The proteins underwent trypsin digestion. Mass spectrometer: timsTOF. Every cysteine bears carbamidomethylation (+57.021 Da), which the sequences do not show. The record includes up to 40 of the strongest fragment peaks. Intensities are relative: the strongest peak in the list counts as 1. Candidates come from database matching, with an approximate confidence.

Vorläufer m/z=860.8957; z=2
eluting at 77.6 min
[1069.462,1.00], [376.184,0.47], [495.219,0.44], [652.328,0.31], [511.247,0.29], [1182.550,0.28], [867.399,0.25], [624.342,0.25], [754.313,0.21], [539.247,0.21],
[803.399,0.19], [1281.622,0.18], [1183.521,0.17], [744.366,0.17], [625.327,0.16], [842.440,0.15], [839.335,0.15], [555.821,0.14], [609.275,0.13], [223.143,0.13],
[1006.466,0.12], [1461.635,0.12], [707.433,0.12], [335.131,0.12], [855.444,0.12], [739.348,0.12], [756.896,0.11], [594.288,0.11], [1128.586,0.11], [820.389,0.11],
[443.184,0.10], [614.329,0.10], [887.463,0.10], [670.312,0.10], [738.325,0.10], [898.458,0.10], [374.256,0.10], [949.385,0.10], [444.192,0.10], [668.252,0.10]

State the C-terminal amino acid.
K, lysine.

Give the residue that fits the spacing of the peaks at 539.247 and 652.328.
Here the gap is 113.081, a match for leucine or isoleucine (L/I) with its residue mass of 113.084.

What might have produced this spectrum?
FLDYLSDLCVSM(+15.99)NK 99%

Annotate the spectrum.
ion	m/z
y9	1069.462
b3	376.184
y4	495.219
b5	652.328
y10	1182.550
y7	867.399
y6	754.313
b4	539.247
y7-CH4SO	803.399
y5	594.288

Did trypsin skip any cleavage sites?
None present.